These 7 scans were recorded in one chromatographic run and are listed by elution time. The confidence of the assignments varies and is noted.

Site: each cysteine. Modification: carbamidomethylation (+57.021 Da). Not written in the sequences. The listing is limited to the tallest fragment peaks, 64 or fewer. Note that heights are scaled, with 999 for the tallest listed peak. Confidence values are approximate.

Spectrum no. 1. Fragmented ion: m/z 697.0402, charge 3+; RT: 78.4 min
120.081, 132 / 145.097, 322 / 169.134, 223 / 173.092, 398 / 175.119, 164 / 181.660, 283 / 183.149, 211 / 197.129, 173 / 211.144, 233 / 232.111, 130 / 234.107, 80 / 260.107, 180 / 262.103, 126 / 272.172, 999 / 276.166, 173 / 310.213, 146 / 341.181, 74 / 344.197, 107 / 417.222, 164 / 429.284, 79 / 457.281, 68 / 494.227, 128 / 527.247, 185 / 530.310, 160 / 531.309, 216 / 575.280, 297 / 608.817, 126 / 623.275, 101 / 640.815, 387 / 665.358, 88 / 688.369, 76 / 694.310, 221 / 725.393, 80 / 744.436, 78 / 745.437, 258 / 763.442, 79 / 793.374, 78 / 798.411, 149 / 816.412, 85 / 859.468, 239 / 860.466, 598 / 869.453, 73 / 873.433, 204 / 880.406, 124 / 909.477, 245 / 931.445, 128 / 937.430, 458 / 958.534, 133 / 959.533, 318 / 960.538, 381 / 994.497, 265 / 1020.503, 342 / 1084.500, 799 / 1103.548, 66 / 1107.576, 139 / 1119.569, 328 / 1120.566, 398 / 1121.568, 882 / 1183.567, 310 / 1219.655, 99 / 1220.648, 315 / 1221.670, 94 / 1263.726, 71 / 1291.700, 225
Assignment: VRPGDLSPGDLLAPAKDDPR
P(correct): 90%
Theoretical neutral mass: 2088.0964 Da
Protein: Uncharacterized protein Rv0877 (Rv0877, P9WKR3)
Protein positions: 113-132
Neutral mass: 2088.099 Da
Fragment ions:
- b2-NH3^2, 120.081
- y1, 175.119
- y2, 272.172
- b7, 725.393
- y7, 798.411
- y8, 869.453
- b18^2, 909.477
- b10, 994.497
- b11, 1107.576
- b13, 1291.700
Probable second peptide in the scan: LPVFGSVAEAM(ox)EK/2 at m/z 697.36, with b2 211.144, b3 310.213, b4 457.281, y4 494.227, y5 623.275, y6 694.310, y7 793.374, y8 880.406, y9 937.430, y10 1084.500, y11 1183.567

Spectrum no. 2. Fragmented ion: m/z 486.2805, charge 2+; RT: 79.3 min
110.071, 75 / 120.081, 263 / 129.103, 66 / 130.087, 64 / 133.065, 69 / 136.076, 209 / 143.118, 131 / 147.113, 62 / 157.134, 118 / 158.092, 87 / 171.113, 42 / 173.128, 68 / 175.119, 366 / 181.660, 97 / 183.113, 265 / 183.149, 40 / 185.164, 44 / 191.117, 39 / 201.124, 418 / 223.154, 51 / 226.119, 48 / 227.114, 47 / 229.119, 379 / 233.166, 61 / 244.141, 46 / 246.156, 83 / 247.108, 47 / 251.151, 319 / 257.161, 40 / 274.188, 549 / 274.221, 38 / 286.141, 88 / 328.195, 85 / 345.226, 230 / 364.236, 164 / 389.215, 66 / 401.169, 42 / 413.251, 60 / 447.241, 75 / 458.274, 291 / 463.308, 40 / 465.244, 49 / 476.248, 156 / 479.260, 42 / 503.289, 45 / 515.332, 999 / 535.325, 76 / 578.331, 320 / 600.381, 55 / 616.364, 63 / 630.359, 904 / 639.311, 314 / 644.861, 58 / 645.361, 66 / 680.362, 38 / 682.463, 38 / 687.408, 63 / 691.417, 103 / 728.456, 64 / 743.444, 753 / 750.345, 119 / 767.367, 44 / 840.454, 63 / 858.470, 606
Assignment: LDLDGIVAR
P(correct): 99%
Theoretical neutral mass: 970.5447 Da
Protein: Esterase Rv1288 (Rv1288, P9WM39)
Protein positions: 434-442
Neutral mass: 970.546 Da
Fragment ions:
- internal GI-CO, 143.118
- y1-NH3, 158.092
- internal GI, 171.113
- y1, 175.119
- a2, 201.124
- b2, 229.119
- y2, 246.156
- internal LDG, 286.141
- y3-NH3, 328.195
- y3, 345.226
- internal DLDG, 401.169
- y5, 515.332
- y6, 630.359
- y7, 743.444
- y8-H2O, 840.454
- y8, 858.470
Probable second peptide in the scan: LHLVDLQYSDVR/3 at m/z 486.60, with b2 251.151, y2 274.188, b3 364.236, y3 389.215, b4 463.308, y4 476.248, b5 578.331, y5 639.311, b6 691.417, y6 767.367

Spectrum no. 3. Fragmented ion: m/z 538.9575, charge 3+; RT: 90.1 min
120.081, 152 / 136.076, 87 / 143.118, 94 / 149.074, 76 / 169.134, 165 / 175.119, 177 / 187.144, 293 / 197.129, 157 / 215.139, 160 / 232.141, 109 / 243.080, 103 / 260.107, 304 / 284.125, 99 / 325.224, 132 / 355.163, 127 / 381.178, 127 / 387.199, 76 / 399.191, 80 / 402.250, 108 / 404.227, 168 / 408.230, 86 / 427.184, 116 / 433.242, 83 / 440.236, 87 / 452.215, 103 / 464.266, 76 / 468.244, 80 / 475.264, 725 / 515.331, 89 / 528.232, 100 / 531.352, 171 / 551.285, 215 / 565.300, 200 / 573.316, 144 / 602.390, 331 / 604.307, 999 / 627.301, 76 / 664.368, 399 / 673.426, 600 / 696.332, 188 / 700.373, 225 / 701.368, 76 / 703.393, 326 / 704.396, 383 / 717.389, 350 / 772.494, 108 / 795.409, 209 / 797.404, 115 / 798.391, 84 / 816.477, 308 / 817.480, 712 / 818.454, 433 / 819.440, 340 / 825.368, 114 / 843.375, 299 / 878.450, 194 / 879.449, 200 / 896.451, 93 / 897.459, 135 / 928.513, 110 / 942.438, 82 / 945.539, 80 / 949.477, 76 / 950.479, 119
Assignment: VPDDVTSEVAASALLK
P(correct): 99%
Theoretical neutral mass: 1613.8512 Da
Protein: Probable quinone reductase Qor (NADPH:quinone reductase) (Zeta-crystallin homolog protein) (qor, O53146)
Protein positions: 110-125
Neutral mass: 1613.851 Da
Fragment ions:
- a2, 169.134
- y3^2, 187.144
- b2, 197.129
- a4, 399.191
- b4, 427.184
- internal PDDVT, 528.232
- y5, 531.352
- y6, 602.390
- b6, 627.301
- y7, 673.426
- y14-NH3^2, 701.368
- y8, 772.494
- b8-H2O, 825.368
- b8, 843.375
- b9, 942.438
Probable second peptide in the scan: VPPGEALMTLEAQTR/3 at m/z 538.28, with y1 175.119, y3 404.227, y4 475.264, b6 551.285, y5 604.307, b7 664.368, y6 717.389, b8 795.409, b9 896.451, y8 949.477

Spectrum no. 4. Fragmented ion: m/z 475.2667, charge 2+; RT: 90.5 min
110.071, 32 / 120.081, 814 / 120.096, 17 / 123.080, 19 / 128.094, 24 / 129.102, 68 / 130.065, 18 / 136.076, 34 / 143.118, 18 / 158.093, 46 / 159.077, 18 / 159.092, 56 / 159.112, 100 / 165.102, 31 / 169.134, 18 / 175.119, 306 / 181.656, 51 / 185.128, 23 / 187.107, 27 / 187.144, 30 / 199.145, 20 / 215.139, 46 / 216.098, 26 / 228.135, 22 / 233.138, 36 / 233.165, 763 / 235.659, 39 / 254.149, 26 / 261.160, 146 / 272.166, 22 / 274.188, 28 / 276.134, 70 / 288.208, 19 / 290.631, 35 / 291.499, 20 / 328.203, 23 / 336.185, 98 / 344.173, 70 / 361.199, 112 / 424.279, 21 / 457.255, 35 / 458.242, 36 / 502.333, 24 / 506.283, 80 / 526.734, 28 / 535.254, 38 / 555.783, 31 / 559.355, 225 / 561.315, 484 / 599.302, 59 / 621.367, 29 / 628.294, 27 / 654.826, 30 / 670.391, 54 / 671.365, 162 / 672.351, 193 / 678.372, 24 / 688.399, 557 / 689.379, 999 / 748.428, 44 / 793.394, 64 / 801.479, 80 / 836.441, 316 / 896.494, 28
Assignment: LFQSLWR
P(correct): 99%
Theoretical neutral mass: 948.5181 Da
Protein: Uncharacterized protein Rv2067c (Rv2067c, P9WLL9)
Protein positions: 389-395
Neutral mass: 948.519 Da
Fragment ions:
- immonium F, 120.081
- y1-NH3, 158.093
- immonium W, 159.092
- y1, 175.119
- internal QS, 216.098
- a2, 233.165
- b2, 261.160
- internal FQ, 276.134
- y5-H2O^2, 336.185
- y2-NH3, 344.173
- y2, 361.199
- y3-NH3, 457.255
- b4-H2O, 458.242
- y4, 561.315
- y5-H2O, 671.365
- y5-NH3, 672.351
- y5, 689.379
- y6, 836.441

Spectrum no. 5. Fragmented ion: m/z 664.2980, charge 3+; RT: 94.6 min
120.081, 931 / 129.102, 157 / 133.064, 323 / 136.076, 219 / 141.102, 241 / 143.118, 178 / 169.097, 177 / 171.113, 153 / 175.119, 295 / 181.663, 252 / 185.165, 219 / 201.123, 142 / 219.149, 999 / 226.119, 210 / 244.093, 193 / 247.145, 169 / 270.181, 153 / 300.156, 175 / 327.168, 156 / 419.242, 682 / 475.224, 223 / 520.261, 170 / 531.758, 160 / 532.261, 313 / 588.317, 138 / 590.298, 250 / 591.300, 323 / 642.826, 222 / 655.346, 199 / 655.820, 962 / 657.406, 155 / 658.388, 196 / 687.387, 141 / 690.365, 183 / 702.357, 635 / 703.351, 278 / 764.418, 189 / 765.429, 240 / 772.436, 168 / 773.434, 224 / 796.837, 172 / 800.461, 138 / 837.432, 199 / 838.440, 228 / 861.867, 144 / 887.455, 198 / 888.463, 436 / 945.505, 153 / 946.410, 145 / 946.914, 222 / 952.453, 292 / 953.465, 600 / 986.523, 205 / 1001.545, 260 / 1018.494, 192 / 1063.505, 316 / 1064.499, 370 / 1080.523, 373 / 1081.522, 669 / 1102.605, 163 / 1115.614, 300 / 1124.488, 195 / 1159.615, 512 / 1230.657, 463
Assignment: VGLEMEAHCFDPADPFR
P(correct): 90%
Theoretical neutral mass: 1989.8713 Da
Protein: Glutamate--cysteine ligase EgtA (egtA, P9WPK7)
Protein positions: 46-62
Neutral mass: 1989.872 Da
Fragment ions:
- immonium F, 120.081
- a2, 129.102
- y1, 175.119
- b3, 270.181
- y3, 419.242
- y6, 702.357
- y13^2, 796.837
- y16^2, 946.410
- y16^2 13C, 946.914
- y9, 1124.488

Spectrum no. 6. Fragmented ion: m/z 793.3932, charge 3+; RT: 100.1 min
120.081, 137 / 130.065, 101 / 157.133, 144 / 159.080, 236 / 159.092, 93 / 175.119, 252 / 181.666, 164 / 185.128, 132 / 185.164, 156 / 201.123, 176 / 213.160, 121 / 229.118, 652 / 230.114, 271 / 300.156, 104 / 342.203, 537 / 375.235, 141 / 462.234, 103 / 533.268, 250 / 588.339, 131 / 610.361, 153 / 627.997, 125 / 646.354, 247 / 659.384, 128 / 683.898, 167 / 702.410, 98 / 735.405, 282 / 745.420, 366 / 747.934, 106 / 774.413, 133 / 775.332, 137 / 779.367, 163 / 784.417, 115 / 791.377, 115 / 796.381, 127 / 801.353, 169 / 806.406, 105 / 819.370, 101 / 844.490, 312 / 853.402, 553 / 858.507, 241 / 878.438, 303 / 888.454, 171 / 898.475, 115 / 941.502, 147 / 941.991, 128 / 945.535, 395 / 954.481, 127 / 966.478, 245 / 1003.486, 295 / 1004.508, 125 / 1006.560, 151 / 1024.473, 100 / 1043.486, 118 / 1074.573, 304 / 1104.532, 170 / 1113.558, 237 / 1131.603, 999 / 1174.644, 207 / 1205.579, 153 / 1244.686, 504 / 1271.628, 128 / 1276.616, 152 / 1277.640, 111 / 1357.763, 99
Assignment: LAPAFTDTWVATTDNDANVLSR
P(correct): 99%
Theoretical neutral mass: 2377.1550 Da
Protein: HTH-type transcriptional regulator AlkX (alkX, O05892)
Protein positions: 149-170
Neutral mass: 2377.158 Da
Fragment ions:
- immonium F, 120.081
- a2, 157.133
- immonium W, 159.092
- y1, 175.119
- b2, 185.128
- y3, 375.235
- y5, 588.339
- y6, 659.384
- y7, 774.413
- y8, 888.454
- b9, 1003.486
- y10, 1104.532
- y11, 1205.579
- y12, 1276.616
Probable second peptide in the scan: VEILGETVVLAATDR/2 at m/z 793.44, with b2 229.118, b3 342.203, y4 462.234, y5 533.268, y6 646.354, y7 745.420, y8 844.490, y9 945.535, y10 1074.573, y11 1131.603, y12 1244.686, y13 1357.763

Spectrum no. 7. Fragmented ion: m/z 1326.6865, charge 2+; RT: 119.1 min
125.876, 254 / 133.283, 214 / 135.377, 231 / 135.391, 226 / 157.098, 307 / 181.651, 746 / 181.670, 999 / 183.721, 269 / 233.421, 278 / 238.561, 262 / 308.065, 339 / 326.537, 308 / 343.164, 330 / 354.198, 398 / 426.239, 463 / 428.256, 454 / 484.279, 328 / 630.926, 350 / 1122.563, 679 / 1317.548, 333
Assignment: GVADLVPTATLLDTYSPELFCTIR
P(correct): 60%
Neutral mass: 2651.358 Da
Fragment ions:
- b2, 157.098
- b4, 343.164
- y9, 1122.563

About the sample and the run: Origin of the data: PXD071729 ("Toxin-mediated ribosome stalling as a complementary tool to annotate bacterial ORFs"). Derived from Mycobacterium tuberculosis H37Rv. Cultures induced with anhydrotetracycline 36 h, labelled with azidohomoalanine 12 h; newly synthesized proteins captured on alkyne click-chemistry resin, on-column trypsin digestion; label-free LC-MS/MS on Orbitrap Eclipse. Protease: trypsin. Measured on Orbitrap Eclipse.